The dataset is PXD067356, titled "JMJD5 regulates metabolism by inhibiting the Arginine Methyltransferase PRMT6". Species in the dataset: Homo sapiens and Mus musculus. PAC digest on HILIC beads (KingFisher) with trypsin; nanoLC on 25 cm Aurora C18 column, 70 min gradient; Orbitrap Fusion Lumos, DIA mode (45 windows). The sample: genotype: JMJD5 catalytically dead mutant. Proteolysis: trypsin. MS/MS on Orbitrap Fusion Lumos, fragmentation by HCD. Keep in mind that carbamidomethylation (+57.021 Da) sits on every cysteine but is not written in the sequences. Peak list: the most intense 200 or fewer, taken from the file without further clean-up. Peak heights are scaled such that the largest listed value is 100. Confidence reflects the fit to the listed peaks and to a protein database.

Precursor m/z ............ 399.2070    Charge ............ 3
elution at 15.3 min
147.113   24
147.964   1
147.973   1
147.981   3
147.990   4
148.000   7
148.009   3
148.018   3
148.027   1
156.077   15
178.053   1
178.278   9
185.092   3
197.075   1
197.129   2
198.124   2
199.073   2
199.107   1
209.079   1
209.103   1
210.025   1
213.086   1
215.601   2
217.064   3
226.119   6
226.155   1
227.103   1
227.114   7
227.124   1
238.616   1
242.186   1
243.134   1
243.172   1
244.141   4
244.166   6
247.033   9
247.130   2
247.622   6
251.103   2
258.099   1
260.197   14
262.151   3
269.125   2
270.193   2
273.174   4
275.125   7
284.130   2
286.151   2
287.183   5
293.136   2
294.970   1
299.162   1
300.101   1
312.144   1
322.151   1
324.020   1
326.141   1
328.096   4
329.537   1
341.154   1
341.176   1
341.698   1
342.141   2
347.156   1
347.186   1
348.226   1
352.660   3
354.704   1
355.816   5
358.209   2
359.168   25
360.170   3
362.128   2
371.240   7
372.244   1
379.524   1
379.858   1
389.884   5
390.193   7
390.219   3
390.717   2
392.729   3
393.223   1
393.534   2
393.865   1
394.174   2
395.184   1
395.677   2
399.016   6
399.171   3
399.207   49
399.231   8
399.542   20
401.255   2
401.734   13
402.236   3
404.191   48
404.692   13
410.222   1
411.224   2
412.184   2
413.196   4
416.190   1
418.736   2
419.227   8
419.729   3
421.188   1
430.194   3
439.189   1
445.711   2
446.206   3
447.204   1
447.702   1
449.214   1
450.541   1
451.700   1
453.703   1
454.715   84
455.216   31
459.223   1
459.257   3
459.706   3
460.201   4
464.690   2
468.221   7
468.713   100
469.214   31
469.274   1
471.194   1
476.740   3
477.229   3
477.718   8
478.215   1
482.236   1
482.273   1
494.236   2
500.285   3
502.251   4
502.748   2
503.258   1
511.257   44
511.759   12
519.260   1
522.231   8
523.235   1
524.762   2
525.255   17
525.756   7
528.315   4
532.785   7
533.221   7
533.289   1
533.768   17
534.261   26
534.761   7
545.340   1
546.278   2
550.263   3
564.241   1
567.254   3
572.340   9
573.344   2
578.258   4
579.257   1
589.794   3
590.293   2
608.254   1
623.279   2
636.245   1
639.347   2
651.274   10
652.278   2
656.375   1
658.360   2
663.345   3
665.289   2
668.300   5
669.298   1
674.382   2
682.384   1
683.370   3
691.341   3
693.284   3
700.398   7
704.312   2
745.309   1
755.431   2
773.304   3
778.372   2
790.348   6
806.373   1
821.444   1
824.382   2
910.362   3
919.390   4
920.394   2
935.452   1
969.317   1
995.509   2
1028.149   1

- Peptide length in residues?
  It has 9 residues.

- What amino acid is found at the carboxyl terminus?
  K, lysine.

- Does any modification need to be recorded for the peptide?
  None to report.

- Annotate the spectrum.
  147.113 y1; 260.197 y2; 545.340 y4; 273.174 y4^2; 674.382 y5; 419.227 y6^2; 476.740 y7^2; 244.141 b2; 359.168 b3; 522.231 b4; 651.274 b5; 326.141 b5^2; 404.191 b6^2; 468.713 b7^2; 525.255 b8^2; 242.186 y2-18; 243.172 y2-17; 528.315 y4-17; 656.375 y5-18; 410.222 y6-18^2; 935.452 y7-17; 546.278 y8-17^2; 227.114 b2-17; 341.154 b3-18; 342.141 b3-17; 790.348 b6-17; 395.184 b6-18^2; 395.677 b6-17^2; 919.390 b7-17; 459.706 b7-18^2; 460.201 b7-17^2; 494.236 a4; 623.279 a5; 393.534 prec-17^3; 399.207 prec^3; 243.134 int(EI); 286.151 int(ER); 449.214 int(YER); 564.241 int(RDYE); 578.258 int(YERE); 360.170 b3+i; 393.865 prec-17^3+i; 399.542 prec^3+i; 404.692 b6^2+i; 419.729 y6^2+i; 469.214 b7^2+i; 523.235 b4+i; 525.756 b8^2+i; 579.257 int(YERE)+i; 652.278 b5+i; 920.394 b7-17+i

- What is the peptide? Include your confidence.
  SRDYEREIK
Match probability: 0.99

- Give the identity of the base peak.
  The signal at m/z 468.713 is annotated b7^2: the first 7 residues (SRDYERE), charge 2+.

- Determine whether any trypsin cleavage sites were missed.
  2, located after R2 and R6.

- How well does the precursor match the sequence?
  Error in ppm: -0.1 (calculated m/z 399.2070).

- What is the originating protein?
  Lymphoid-specific helicase (HELLS, Q9NRZ9, Homo sapiens), residues 777 to 785.